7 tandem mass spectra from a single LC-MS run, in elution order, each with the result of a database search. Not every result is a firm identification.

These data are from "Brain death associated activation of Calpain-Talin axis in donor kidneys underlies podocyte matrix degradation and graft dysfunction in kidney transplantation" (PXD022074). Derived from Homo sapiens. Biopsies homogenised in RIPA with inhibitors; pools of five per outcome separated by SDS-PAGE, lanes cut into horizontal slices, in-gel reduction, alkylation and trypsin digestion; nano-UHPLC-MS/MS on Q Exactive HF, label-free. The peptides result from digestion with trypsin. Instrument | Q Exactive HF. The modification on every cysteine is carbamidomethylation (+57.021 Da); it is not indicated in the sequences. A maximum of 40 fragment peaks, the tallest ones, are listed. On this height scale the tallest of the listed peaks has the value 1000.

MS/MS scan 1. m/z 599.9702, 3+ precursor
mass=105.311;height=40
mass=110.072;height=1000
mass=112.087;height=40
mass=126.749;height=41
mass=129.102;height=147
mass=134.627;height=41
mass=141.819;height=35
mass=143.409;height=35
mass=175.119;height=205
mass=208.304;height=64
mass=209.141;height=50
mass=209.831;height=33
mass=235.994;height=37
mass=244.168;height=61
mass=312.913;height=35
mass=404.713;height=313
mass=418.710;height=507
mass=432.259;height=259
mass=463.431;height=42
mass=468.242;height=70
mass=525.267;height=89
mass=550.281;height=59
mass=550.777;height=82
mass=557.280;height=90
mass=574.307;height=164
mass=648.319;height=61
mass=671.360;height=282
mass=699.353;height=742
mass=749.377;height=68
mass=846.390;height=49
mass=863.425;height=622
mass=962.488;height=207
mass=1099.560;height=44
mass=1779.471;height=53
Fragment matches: 175.119: y1 +R | 432.259: y4 +SAV | 648.319: y6 +TD | 749.377: y7 +T | 863.425: y8 +N | 962.488: y9 +V | 1099.560: y10 +H | 550.281: y10^2+ | 699.353: b8 | 418.710: b9^2+ +H | 468.242: b10^2+ +V | 525.267: b11^2+ +N | 846.390: y8-NH3 | 671.360: a8 | 110.072: Imm-H | 112.087: Imm-R-NH3
Putative IDs:
1. R[+14.0157]ASGAGGQHVNTTDSAVR, doubtful
Measured neutral mass: 1796.889 Da

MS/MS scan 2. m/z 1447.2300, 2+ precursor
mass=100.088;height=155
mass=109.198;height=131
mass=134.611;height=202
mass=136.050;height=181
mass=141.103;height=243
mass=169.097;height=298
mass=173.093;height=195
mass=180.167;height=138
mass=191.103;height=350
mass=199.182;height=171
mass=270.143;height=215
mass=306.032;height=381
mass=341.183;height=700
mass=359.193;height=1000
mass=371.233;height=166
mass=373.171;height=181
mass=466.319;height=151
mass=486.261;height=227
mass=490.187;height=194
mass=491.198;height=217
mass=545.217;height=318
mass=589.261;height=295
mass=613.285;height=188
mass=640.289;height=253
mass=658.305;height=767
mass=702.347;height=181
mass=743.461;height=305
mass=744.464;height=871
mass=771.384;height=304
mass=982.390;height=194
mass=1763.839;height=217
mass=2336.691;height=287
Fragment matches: 191.103: y2 +TA | 359.193: y4 +PA | 545.217: b6 | 658.305: b7 +L | 771.384: b8 +L | 173.093: y2-H2O | 341.183: y4-H2O | 640.289: b7-H2O | 141.103: internal-PA-CO | 169.097: internal-PA | 270.143: internal-PAT | 373.171: internal-DTGV
Putative IDs:
1. GDDTGVLLPTPGEAQDADLKDVNVIPATA isolated at M+1, tentative
2. GDDTGVLLPTPGEAQDADLKDVN[+0.9840]VIPATA, doubtful
The extra dalton could be deamidation or an isotope peak.
Measured neutral mass: 2892.445 Da (M+1 peak)

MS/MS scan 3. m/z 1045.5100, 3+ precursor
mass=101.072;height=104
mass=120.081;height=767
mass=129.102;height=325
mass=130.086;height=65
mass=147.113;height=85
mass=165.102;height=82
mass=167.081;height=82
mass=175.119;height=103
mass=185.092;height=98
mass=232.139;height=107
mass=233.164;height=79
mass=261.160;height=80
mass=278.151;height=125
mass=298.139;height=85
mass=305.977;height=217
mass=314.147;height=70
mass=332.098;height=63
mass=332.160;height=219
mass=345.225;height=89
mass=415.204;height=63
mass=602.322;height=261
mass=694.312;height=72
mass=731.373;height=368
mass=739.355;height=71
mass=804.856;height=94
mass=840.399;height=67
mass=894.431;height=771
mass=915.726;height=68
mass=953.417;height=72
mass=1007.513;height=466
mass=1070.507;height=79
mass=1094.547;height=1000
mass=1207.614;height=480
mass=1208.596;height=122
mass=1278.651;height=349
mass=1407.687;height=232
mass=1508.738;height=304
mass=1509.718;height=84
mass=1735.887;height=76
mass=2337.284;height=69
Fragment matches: 175.119: y1 +R | 232.139: y2 +G | 345.225: y3 +L | 602.322: y5 +EQ | 731.373: y6 +E | 894.431: y7 +Y | 1007.513: y8 +L | 1094.547: y9 +S | 1207.614: y10 +L | 1278.651: y11 +A | 1407.687: y12 +E | 1508.738: y13 +T | 1735.887: y15 +NL | 739.355: b6 | 840.399: b7 +T | 804.856: b14-NH3^2+ | 101.072: a1 | 120.081: Imm-F
Putative IDs:
1. QDGKYFTQGNCVNLTEALSLYEEQLGR isolated at M+1, fairly confident
2. QDGKYFTQGN[+0.9840]CVNLTEALSLYEEQLGR, doubtful
The extra dalton could be deamidation or an isotope peak.
Taxon: Homo sapiens
Measured neutral mass: 3133.508 Da (M+1 peak)
Order not fixed by the main ion series: Q1-F6, Q8-V12, N13-L14, E23-Q24

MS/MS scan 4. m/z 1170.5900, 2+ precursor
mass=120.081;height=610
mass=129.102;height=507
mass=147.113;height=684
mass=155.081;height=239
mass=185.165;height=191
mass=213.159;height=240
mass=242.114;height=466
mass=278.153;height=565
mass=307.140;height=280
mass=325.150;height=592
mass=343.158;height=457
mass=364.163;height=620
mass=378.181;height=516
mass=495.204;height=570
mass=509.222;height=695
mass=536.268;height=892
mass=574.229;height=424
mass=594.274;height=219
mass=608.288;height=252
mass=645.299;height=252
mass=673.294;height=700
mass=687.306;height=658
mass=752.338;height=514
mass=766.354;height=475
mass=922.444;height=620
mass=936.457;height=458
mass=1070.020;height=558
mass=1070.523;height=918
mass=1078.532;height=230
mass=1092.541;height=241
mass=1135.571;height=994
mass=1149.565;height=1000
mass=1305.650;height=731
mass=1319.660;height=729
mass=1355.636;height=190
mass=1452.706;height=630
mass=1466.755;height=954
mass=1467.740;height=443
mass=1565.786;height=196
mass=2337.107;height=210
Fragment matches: 147.113: y1 +K | 307.140: y2 +C | 364.163: y3 +G | 495.204: y4 +M | 608.288: y5 +I | 766.354: y7 +SA | 936.457: y9 +GL | 1092.541: y11 +GV | 1149.565: y12 +G | 1319.660: y14 +GL | 1466.755: y15 +F | 1565.786: y16 +V | 1070.020: y22^2+ | 129.102: y1-H2O | 242.114: internal-PGS | 343.158: internal-TPGS | 574.229: internal-PGSTCA | 120.081: Imm-F | 1070.523: y22^2+ isotope
Putative IDs:
1. VTPGSTCAVFGLGGVGLSAIMGCK isolated at M+1, confident
Taxon: Homo sapiens
Measured neutral mass: 2339.165 Da (M+1 peak)
Order not fixed by the main ion series: V1-T2, P3-A8, G11-L12, G14-V15, G16-L17, S18-A19

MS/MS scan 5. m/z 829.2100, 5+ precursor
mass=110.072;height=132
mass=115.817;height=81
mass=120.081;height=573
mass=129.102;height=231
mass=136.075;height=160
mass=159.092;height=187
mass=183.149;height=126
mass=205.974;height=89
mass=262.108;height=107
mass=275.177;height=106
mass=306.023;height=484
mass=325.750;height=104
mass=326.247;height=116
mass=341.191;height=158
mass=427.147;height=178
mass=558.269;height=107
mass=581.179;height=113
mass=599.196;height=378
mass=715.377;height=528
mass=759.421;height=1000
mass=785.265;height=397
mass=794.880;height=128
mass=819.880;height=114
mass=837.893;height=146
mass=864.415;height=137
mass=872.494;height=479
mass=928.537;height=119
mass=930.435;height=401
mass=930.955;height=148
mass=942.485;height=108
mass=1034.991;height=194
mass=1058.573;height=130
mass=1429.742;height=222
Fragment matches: 928.537: y8 | 1429.742: y13 | 715.377: y13^2+ | 558.269: b10^2+ | 837.893: b15^2+ | 930.435: b17^2+ +AN | 864.415: b16-H2O^2+ | 110.072: Imm-H | 120.081: Imm-F
Putative IDs:
1. DTFKGMNALHVLEMSANPLDNN[+0.9840]GIEPGAFEGVTVFHIR, doubtful
2. DTFKGMNALHVLEMSANPLDNNGIEPGAFEGVTVFHIR isolated at M+1, doubtful
3. DTFKGMNALHVLEMSANPLDN[+0.9840]NGIEPGAFEGVTVFHIR, doubtful
The extra dalton could be deamidation or an isotope peak.
Measured neutral mass: 4141.014 Da

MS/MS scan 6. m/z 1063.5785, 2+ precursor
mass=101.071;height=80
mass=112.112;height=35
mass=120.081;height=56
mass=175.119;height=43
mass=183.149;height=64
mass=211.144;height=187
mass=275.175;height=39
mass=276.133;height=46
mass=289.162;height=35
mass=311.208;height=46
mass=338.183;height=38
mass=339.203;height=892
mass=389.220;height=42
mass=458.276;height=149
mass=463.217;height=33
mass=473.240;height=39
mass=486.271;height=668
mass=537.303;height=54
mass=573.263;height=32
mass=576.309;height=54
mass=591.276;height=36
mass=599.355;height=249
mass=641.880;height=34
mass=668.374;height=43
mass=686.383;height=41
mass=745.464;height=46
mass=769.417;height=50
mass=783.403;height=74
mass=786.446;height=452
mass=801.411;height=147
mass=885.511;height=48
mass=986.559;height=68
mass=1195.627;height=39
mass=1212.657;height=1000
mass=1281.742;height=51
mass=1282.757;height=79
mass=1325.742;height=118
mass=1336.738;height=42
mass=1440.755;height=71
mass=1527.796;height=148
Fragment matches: 175.119: y1 +R | 289.162: y2 +N | 576.309: y5 +STV | 786.446: y7 +PL | 885.511: y8 +V | 986.559: y9 +T | 1212.657: y11 +PE | 1325.742: y12 +I | 1527.796: y14 +SD | 211.144: b2 +[+26.0157]-IA | 339.203: b3 +Q | 486.271: b4 +F | 599.355: b5 +L | 686.383: b6 +S | 801.411: b7 +D | 769.417: y7-NH3 | 1195.627: y11-NH3 | 668.374: b6-H2O | 783.403: b7-H2O | 112.112: a1 | 183.149: a2 | 311.208: a3 | 458.276: a4 | 276.133: internal-QF | 389.220: internal-QFL | 463.217: internal-FLSD | 101.071: Imm-Q | 120.081: Imm-F
Putative IDs:
1. [+26.0157]-IAQFLSDIPETVPLSTVNR, fairly confident
Taxon: Homo sapiens
Measured neutral mass: 2125.142 Da
Order not fixed by the main ion series: I1-A2, P9-E10, P13-L14, S15-V17

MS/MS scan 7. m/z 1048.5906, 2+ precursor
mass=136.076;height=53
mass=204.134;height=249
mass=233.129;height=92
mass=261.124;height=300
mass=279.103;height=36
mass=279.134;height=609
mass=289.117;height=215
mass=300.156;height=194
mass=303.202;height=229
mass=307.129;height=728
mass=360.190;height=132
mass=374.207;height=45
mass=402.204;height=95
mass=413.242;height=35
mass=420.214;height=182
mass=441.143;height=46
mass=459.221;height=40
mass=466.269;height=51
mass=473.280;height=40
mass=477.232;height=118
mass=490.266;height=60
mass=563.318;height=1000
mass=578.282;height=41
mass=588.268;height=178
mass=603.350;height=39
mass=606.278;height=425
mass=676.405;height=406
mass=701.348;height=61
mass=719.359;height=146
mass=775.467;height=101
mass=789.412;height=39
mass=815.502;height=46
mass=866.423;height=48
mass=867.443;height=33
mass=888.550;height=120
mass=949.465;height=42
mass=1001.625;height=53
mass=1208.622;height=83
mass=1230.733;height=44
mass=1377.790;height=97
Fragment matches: 204.134: y2 +GK | 303.202: y3 +V | 466.269: y4 +Y | 563.318: y5 +P | 676.405: y6 +L | 775.467: y7 +V | 888.550: y8 +L | 1001.625: y9 +I | 1230.733: y11 +TQ | 1377.790: y12 +F | 307.129: b2 +[+42.0106]-TY | 420.214: b3 +I | 477.232: b4 +G | 606.278: b5 +E | 719.359: b6 +I | 866.423: b7 +F | 1208.622: b10 +TQI | 289.117: b2-H2O | 402.204: b3-H2O | 459.221: b4-H2O | 588.268: b5-H2O | 701.348: b6-H2O | 949.465: b8-H2O | 279.134: a2 | 578.282: a5 | 233.129: internal-PY-CO | 261.124: internal-PY | 300.156: internal-IGE | 360.190: internal-PYV | 374.207: internal-LPY | 413.242: internal-IGEI | 490.266: internal-IFTQ | 136.076: Imm-Y
Putative IDs:
1. [+42.0106]-TYIGEIFTQILVLPYVGK, fairly confident
Taxon: Homo sapiens
Measured neutral mass: 2095.167 Da
Order not fixed by the main ion series: T1-Y2, T8-Q9, G17-K18